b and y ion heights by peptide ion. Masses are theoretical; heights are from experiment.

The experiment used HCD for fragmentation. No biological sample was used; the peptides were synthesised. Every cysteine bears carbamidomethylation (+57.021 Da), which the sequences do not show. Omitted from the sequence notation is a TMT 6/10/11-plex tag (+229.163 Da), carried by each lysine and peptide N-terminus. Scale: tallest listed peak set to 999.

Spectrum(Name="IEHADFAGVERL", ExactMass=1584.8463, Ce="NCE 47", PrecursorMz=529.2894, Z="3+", mz=[132.102,288.203,305.182,340.700,343.254,398.214,417.246,472.297,516.314,573.336,609.356,644.373,680.393,791.441,795.420,906.468,977.505], y=[10,60,350,50,260,270,20,999,10,110,90,80,10,60,30,30,20], ann=["y1","y2","b3^2+","b4^2+","b1","b5^2+","y3","b2","y4","y5","b3","y6","b4","y7","b5","y8","y9"])

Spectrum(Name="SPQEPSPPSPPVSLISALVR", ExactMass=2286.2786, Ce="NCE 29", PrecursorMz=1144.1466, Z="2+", mz=[175.119,274.187,317.202,387.271,458.309,542.314,545.341,576.361,658.425,671.356,716.930,768.409,771.509,808.972,855.441,858.541,873.493,952.494,986.049,1054.662,1136.578,1151.715,1335.799,1429.752,1432.852,1519.884,1616.937,1629.869,1742.953,1745.980,1971.091], y=[160,20,490,40,30,150,80,20,30,999,160,50,20,50,519,50,30,20,330,40,280,320,100,20,460,60,699,20,30,70,140], ann=["y1","y2","b1","y3","y4","b3","y5","y11^2+","y6","b4","y14^2+","b5","y7","y16^2+","b6","y8","y17^2+","b7","y19^2+","y10","b9","y11","y13","b12","y14","y15","y16","b14","b15","y17","y19"])

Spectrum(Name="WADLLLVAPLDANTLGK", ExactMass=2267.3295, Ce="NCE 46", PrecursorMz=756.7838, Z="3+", mz=[376.276,416.250,433.297,487.287,546.381,602.314,647.429,715.398,761.472,828.482,832.509,941.566,947.536,1040.634,1060.620,1111.671,1157.673], y=[190,120,519,80,220,999,110,949,80,889,50,350,50,50,20,40,40], ann=["y1","b1","y2","b2","y3","b3","y4","b4","y5","b5","y6","b6","y7","b7","y8","b8","y9"])

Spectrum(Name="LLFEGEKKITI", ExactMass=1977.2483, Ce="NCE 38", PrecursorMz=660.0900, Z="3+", mz=[132.102,233.150,343.254,456.338,530.878,603.407,623.910,638.389,688.432,703.492,732.449,761.966,789.471,818.508,918.513], y=[50,70,999,649,470,270,769,220,250,200,420,739,90,949,210], ann=["y1","y2","b1","b2","y5^2+","b3","y7^2+","b7^2+","y8^2+","y4","b4","y9^2+","b5","y10^2+","b6"])